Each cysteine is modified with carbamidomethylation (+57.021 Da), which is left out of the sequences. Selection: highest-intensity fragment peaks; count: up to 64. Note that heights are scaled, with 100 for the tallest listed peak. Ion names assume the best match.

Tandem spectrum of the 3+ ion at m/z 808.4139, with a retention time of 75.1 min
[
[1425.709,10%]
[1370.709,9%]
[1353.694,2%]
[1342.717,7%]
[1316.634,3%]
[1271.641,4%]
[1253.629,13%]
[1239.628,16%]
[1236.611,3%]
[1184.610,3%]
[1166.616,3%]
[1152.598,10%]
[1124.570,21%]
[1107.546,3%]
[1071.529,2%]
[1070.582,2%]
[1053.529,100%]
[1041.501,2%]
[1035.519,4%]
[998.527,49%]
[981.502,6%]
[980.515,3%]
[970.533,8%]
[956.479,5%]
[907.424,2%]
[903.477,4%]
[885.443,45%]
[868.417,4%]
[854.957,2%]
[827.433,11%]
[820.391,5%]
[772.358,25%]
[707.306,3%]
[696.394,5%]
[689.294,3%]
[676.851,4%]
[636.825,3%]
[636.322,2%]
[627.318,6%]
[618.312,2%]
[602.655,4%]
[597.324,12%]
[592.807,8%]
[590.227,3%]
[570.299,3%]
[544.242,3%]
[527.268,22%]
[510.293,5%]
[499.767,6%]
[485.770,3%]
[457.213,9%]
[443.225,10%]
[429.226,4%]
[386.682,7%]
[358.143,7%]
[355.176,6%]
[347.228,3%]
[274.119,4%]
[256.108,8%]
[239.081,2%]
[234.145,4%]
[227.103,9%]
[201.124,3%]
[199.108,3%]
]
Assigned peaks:
| m/z | ion |
|---|---|
| 199.108 | internal-PE-CO |
| 201.124 | internal-LS |
| 227.103 | internal-PE |
| 234.145 | y2 |
| 256.108 | internal-WS-H2O |
| 274.119 | internal-WS |
| 347.228 | y3 |
| 358.143 | internal-PEM |
| 386.682 | b7++ |
| 443.225 | b8++ |
| 457.213 | b4 |
| 499.767 | b9++ |
| 510.293 | y4 |
| 527.268 | y9++ |
| 544.242 | internal-PEMVS |
| 570.299 | b5 |
| 592.807 | b10++ |
| 597.324 | y5 |
| 627.318 | b11-H2O++ |
| 636.322 | b11++ |
| 636.825 | b11++ 13C |
| 676.851 | b12-H2O++ |
| 696.394 | y6 |
| 707.306 | internal-PEMVSY |
| 772.358 | b7 |
| 827.433 | y7 |
| 868.417 | b8-NH3 |
| 885.443 | b8 |
| 956.479 | y8 |
| 970.533 | a9 |
| 980.515 | b9-H2O |
| 981.502 | b9-NH3 |
| 998.527 | b9 |
| 1035.519 | y9-H2O |
| 1053.529 | y9 |
| 1152.598 | y10 |
| 1184.610 | b10 |
| 1239.628 | y11 |
| 1253.629 | b11-H2O |
| 1271.641 | b11 |
| 1342.717 | a12 |
| 1370.709 | b12 |
| 1425.709 | y12 |
Top candidate: QRGDLSDLIWSVPEMVSYLSK, 0.99
Formula: C108H171N27O34S; Monoisotopic mass: 2422.2202 Da; Mass error: -0.2 ppm; Matched intensity: 86%; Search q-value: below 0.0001; From protein: FAA hydrolase family protein (H16_A0361, Q0KEQ9); Taxon: Cupriavidus necator; Residues the ladder does not order: Q1-D4, S6-D7, S20-K21

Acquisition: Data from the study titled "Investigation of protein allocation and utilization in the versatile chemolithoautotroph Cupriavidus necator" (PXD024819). The specimen is from Cupriavidus necator H16. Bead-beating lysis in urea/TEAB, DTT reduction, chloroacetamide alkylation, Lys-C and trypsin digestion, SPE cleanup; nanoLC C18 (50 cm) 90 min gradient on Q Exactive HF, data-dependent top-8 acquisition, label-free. Experimental condition: strain: H16 (DSM 428); genome: GCA_000009285.2; material: whole cells; setting: chemostat steady state; medium: minimal medium, ammonium limitation (fructose carbon source); dilution rate: 0.25 per hour. Proteolysis: trypsin. The spectra come from Q Exactive HF, and fragmentation was by HCD.